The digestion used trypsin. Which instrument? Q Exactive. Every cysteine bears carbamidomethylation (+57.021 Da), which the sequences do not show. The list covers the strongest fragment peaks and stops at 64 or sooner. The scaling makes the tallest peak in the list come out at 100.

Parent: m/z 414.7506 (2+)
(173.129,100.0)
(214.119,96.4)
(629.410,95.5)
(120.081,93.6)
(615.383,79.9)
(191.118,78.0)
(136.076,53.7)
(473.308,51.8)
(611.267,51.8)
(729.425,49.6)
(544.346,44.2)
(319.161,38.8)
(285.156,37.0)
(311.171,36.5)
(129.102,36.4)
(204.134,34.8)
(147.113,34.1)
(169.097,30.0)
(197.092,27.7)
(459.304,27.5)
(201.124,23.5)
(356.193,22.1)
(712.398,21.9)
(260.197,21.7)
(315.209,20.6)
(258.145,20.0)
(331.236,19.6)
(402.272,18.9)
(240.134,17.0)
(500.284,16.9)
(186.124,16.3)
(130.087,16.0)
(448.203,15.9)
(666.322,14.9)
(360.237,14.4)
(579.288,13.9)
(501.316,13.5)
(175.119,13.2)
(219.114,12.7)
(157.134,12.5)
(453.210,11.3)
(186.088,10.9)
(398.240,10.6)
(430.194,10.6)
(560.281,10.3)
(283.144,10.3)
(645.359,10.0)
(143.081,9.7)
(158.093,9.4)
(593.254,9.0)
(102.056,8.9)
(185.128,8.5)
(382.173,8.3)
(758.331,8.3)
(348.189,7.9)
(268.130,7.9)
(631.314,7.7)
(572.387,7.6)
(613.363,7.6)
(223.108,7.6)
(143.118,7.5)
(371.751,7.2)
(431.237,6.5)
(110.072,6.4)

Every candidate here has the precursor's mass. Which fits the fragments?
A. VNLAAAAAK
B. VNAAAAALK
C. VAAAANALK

Final answer: B, VNAAAAALK.

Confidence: 99%
Identified fragments:
129.102  y1-H2O+
130.087  y1-NH3+
147.113  y1+
186.124  a2+
197.092  b2-NH3+
214.119  b2+
260.197  y2+
268.130  b3-NH3+
285.156  b3+
331.236  y3+
356.193  b4+
402.272  y4+
473.308  y5+
544.346  y6+
615.383  y7+
712.398  y8-NH3+
729.425  y8+